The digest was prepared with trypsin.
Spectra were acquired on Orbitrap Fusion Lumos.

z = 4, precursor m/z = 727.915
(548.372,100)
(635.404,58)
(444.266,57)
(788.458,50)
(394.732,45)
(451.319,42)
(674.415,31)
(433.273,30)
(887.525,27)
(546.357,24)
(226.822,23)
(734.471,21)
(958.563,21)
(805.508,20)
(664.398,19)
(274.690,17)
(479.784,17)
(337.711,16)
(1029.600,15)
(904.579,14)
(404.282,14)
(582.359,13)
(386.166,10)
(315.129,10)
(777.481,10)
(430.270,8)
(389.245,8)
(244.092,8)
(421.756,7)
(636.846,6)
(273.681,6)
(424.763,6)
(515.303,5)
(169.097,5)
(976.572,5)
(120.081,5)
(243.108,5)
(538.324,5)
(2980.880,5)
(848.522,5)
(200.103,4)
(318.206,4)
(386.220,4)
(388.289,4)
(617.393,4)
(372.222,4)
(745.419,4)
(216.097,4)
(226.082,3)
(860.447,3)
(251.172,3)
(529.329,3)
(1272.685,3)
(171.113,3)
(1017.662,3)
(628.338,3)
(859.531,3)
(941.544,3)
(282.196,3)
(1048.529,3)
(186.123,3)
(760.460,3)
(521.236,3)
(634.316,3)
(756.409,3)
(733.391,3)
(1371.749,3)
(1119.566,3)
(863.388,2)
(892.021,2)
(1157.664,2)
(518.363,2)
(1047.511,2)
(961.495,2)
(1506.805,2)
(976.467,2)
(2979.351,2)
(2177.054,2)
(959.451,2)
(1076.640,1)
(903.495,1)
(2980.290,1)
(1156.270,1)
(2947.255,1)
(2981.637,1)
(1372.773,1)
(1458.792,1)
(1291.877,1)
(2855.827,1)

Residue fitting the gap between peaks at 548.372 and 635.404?
Observed 87.032, residue mass 87.032, matched to serine (S).

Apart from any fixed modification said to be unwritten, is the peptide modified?
Yes, the peptide is modified: a TMTpro tag on the N-terminus and a TMTpro tag on K22.

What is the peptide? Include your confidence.
[TMTpro]-QLQNVAAQDVSAFSQIVAVSPK[TMTpro] (99%)

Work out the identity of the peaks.
120.081 = imm(F), 171.113 = int. VA, 200.103 = int. AQ, 216.097 = int. SQ, 243.108 = int. QN, 244.092 = int. QD, 274.690 = y2++, 315.129 = int. AQD, 318.206 = y3++, 386.166 = int. AAQD, 433.273 = b1+, 451.319 = y1+, 518.363 = a2+, 529.329 = b2-NH3+, 546.357 = b2+, 548.372 = y2+, 617.393 = y3-H2O+, 635.404 = y3+, 674.415 = b3+, 734.471 = y4+, 760.460 = a4+, 788.458 = b4+, 805.508 = y5+, 859.531 = a5+, 887.525 = b5+, 904.579 = y6+, 941.544 = b6-NH3+, 958.563 = b6+, 1017.662 = y7+, 1029.600 = b7+, 1157.664 = b8+, 1272.685 = b9+, 1371.749 = b10+, 1458.792 = b11+